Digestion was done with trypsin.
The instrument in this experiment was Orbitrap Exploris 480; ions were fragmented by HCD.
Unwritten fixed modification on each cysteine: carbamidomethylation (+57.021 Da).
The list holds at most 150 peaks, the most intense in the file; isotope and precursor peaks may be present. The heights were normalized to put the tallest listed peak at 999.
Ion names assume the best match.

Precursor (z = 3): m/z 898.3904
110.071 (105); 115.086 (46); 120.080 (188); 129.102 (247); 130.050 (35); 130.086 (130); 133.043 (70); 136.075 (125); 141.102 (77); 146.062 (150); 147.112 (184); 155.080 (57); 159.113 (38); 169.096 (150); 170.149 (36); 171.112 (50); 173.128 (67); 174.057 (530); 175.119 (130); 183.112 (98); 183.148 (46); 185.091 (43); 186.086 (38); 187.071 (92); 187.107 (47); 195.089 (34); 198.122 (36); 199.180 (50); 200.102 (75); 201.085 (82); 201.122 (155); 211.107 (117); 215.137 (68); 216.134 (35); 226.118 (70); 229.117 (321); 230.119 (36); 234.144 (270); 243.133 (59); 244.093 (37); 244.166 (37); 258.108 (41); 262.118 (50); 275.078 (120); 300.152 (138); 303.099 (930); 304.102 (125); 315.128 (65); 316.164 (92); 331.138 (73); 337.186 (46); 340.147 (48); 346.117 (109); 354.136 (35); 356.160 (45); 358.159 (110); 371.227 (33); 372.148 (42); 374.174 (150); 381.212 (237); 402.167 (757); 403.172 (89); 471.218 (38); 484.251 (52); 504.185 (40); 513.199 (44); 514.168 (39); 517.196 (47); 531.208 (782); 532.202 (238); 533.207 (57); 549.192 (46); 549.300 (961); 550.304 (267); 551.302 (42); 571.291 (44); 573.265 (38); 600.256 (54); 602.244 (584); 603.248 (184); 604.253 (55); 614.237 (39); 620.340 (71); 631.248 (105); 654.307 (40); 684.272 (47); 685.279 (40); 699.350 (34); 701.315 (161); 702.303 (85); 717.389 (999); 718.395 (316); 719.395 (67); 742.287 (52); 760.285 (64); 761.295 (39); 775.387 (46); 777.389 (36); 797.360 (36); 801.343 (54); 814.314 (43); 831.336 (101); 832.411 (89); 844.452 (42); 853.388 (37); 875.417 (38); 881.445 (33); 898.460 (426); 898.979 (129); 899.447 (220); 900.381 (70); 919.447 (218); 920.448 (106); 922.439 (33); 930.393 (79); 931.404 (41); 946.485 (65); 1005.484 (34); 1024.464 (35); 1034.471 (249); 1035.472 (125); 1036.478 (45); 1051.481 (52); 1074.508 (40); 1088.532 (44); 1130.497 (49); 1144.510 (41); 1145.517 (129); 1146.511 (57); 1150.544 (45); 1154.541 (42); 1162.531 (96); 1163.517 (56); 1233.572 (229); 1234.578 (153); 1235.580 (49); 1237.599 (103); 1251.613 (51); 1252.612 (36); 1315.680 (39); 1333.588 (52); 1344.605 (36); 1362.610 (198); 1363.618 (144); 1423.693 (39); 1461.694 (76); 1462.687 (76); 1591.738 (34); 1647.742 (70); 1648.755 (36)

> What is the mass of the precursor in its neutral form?
From (m/z − 1.00728) × 3 we get 2692.149 Da.

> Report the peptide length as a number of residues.
Residues: 26.

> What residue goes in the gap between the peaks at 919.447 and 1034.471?
The difference is 115.024, which corresponds to aspartate (D), residue mass 115.027.

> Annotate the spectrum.
147.112 [y1 +K] | 234.144 [y2 +S] | 381.212 [y3 +F] | 549.300 [y5 +PA] | 620.340 [y6 +A] | 717.389 [y7 +P] | 832.411 [y8 +D] | 919.447 [y9 +S] | 1034.471 [y10 +D] | 1162.531 [y11 +Q] | 1233.572 [y12 +A] | 1362.610 [y13 +E] | 1647.742 [y16 +GEV] | 174.057 [b1 +[+42.0106]-M] | 303.099 [b2 +E] | 402.167 [b3 +V] | 531.208 [b4 +E] | 602.244 [b5 +A] | 701.315 [b6 +V] | 129.102 [y1-18] | 130.086 [y1-17] | 216.134 [y2-18] | 1344.605 [y13-18] | 513.199 [b4-18] | 146.062 [a1] | 374.174 [a3] | 141.102 [internal PA-28] | 169.096 [internal PA] | 171.112 [internal AV] | 186.086 [internal GGA] | 187.071 [internal GE] | 200.102 [internal AQ] | 201.085 [internal EA] | 201.122 [internal EV-28] | 211.107 [internal EV-18] | 229.117 [internal EV] | 244.093 [internal QD] | 258.108 [internal AGE] | 275.078 [internal CGG] | 300.152 [internal VEA] | 315.128 [internal AQD] | 316.164 [internal PAF] | 337.186 [internal PAPA] | 340.147 [internal EVE-18] | 346.117 [internal CGGA] | 358.159 [internal EVE] | 484.251 [internal PAPAF] | 120.080 [imm(F)] | 133.043 [imm(C(cam))] | 230.119 [internal EV iso1] | 304.102 [b2 iso1] | 403.172 [b3 iso1] | 550.304 [y5 iso1] | 603.248 [b5 iso1] | 604.253 [b5 iso2] | 718.395 [y7 iso1] | 719.395 [y7 iso2] | 920.448 [y9 iso1] | 1035.472 [y10 iso1] | 1036.478 [y10 iso2] | 1234.578 [y12 iso1] | 1235.580 [y12 iso2] | 1363.618 [y13 iso1] | 1648.755 [y16 iso1]

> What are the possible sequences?
[+42.0106]-MEVEAVCGGAGEVEAQDSDPAPAFSK (99%)

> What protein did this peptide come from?
Replication factor C subunit 2 (RFC2, P35250), residues 1 to 26.

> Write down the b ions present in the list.
b1, b2, b3, b4, b5 and b6.

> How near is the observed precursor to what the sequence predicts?
-5.2 ppm, based on a calculated m/z of 898.3950.

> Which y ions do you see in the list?
y1, y2, y3, y5, y6, y7, y8, y9, y10, y11, y12, y13 and y16.